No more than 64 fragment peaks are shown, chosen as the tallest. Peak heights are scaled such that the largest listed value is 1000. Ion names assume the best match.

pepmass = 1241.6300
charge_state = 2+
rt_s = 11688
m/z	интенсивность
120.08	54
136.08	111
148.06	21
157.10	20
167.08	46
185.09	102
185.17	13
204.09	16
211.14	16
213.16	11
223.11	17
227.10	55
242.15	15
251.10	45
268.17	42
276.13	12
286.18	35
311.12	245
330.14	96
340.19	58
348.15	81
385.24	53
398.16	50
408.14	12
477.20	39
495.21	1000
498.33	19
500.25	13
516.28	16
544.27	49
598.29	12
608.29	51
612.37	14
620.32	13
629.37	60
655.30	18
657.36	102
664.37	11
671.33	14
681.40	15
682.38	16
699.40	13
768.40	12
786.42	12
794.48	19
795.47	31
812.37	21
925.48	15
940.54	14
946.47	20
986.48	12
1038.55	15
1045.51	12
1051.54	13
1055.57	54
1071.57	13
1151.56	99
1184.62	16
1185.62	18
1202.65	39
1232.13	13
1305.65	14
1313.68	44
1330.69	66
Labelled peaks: y4 495.21; y2 311.12; Imm-Y 136.08; internal PS 185.09; internal PELFGL 657.36; y10 1151.56; internal PSY-H2O 330.14; internal PSY 348.15; b12 1330.69; internal PEL 340.19; internal PE 227.10; b10 1055.57; Imm-F 120.08; b4 385.24; y5 608.29; y3 398.16; internal PELFG 544.27; internal PS-H2O 167.08; internal SY 251.10; b12-NH3 1313.68; b3-H2O 268.17; y4-H2O 477.20; b11 1202.65; b3 286.18; b8-NH3 795.47; y7 812.37; y1 148.06; internal PS-CO 157.10; b5 498.33; b8-H2O 794.48; b11-NH3 1185.62; internal SY-CO 223.11; b11-H2O 1184.62; internal LP 211.14; b7-NH3 682.38; b10-NH3 1038.55; b7-H2O 681.40; internal LQ 242.15; b9 940.54; b6 612.37; internal LV-CO 185.17; b7 699.40; parent-H2O++ 1232.13; internal FQ 276.13; internal LV 213.16
Best match: ATLVLNSLQDFQPELFGLPSYE selected as M+1
Conf.: highly likely
Could also be: none found
Modifications: none
Molecular formula: C115H173N25O36
Monoisotopic mass: 2480.2475 Da
Backbone bonds with an ion: 15 of 21
Source protein: Pseudouridine-5'-phosphatase (PUDP, Q08623)
Protein's organism: Homo sapiens

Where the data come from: Species sampled: Homo sapiens. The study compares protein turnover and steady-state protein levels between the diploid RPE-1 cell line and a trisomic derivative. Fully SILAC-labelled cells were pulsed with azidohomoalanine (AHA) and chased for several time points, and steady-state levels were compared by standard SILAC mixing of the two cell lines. Sample details: strain: RPE-1; material: cells. The technique used to fragment the peptides was HCD.